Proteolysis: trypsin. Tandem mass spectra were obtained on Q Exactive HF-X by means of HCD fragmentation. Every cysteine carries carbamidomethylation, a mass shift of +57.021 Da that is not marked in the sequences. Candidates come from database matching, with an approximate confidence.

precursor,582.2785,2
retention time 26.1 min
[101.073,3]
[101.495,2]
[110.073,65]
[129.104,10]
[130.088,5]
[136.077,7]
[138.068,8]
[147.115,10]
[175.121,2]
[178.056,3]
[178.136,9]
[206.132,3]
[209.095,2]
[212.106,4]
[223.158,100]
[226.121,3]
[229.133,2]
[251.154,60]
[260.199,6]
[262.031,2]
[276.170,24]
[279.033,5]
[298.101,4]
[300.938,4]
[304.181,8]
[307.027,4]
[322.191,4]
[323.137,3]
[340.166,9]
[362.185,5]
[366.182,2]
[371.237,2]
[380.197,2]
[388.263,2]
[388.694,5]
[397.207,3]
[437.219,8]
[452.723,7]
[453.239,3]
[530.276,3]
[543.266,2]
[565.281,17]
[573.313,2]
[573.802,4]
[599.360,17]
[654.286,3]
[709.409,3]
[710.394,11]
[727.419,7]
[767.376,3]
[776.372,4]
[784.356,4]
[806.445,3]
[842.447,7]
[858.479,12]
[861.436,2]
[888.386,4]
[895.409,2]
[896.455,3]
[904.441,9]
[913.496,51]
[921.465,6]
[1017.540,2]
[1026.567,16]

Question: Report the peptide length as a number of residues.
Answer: The peptide is 9 residues long.

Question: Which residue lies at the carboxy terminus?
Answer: Arginine (R).

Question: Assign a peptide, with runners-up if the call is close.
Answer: HIEYETDTR
Probability correct: 95%

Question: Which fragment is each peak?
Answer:
175.121: y1+
276.170: y2+
784.356: y6+
251.154: b2+
380.197: b3+
543.266: b4+
888.386: b7+
362.185: b3-H2O+
223.158: a2+
110.073: H immonium
136.077: Y immonium

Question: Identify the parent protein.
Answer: Elongation factor Tu (tuf, A0AAW9K5J9, Carnobacterium maltaromaticum), residues 67 to 75.

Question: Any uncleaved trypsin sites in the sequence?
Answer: None were missed.

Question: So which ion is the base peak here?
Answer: m/z: 223.158 | Ion: a2+ | Description: the first 2 residues (HI), charge 1+, minus CO